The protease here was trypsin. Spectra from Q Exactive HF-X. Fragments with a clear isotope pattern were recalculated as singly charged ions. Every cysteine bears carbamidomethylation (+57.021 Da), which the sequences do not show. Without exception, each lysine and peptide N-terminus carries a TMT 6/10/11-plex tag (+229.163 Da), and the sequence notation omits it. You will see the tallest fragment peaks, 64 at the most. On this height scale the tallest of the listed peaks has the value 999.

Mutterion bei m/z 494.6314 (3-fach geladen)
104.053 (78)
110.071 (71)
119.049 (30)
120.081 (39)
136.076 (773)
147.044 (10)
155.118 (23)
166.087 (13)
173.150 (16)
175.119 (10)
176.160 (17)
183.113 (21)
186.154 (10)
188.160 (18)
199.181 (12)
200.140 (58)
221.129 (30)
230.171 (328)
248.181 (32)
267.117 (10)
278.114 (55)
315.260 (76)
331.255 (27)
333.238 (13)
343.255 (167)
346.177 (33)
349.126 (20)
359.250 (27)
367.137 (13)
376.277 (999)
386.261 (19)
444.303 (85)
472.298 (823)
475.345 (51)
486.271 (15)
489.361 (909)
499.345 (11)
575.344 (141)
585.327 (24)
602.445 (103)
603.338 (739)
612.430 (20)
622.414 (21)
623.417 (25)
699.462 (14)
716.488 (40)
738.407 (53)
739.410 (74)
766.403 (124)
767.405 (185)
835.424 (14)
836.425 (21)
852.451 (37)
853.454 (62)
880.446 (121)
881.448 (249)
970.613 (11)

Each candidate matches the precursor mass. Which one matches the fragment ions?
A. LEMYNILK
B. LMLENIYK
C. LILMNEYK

Answer: A, LEMYNILK.

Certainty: 0.99
Fragment assignments: 376.28 (y1); 489.36 (y2); 472.30 (b2); 136.08 (Imm-Y); 603.34 (b3); 230.17 (tag ion); 343.26 (b1); 575.34 (a3); 766.40 (b4); 880.45 (b5); 602.45 (y3); 444.30 (a2); 104.05 (Imm-M); 315.26 (a1); 278.11 (internal-YN); 738.41 (a4); 716.49 (y4); 852.45 (a5); 359.25 (y1-NH3); 585.33 (b3-H2O); 699.46 (y4-NH3)